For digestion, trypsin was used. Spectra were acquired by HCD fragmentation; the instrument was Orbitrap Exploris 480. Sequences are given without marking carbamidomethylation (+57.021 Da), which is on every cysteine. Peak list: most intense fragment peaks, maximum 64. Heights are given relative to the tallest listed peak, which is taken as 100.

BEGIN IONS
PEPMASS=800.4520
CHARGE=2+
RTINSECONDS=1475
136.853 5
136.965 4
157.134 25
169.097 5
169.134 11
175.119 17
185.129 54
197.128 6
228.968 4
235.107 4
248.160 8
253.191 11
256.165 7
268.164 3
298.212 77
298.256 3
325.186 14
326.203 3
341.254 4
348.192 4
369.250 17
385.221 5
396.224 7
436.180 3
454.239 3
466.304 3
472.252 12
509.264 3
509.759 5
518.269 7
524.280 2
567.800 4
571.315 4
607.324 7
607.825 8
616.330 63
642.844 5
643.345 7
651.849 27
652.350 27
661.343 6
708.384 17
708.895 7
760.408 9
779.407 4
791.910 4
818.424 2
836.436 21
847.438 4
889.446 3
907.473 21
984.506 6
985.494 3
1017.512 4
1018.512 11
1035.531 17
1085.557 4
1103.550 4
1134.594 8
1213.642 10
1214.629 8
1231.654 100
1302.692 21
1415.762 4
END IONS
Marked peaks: {"y2 +TK": 248.16, "y3 +H": 385.22, "y4 +S": 472.25, "y5 +V": 571.32, "y6 +H": 708.38, "y7 +A": 779.41, "y8 +G": 836.44, "y9 +A": 907.47, "y9^2": 454.24, "y10 +Q": 1035.53, "y10^2": 518.27, "y11 +V": 1134.59, "y11^2": 567.80, "y12 +P": 1231.65, "y12^2": 616.33, "y13 +A": 1302.69, "y13^2": 651.85, "y14 +I": 1415.76, "b2 +AL": 185.13, "b3 +I": 298.21, "b4 +A": 369.25, "b5 +P": 466.30, "y8-18": 818.42, "y10-18": 1017.51, "y10-17": 1018.51, "y10-18^2": 509.26, "y10-17^2": 509.76, "y12-18": 1213.64, "y12-17": 1214.63, "y12-18^2": 607.32, "y12-17^2": 607.83, "y13-18^2": 642.84, "a2": 157.13, "a4": 341.25, "internal AP": 169.10, "internal PV-28": 169.13, "internal PV": 197.13, "internal APV": 268.16, "internal PVQ": 325.19, "internal APVQ": 396.22, "internal PVQAGA": 524.28, "y13-18^2 13C": 643.35, "y13^2 13C": 652.35}
Top hit: ALIAPVQAGAHVSHTK
Reliability: 99%
Other contenders: none in contention
Modified residues: none
Elemental formula: C71H118N22O20
Precursor mass error: +0.1 ppm
Explained intensity: 86%
Bond coverage: 13 of 15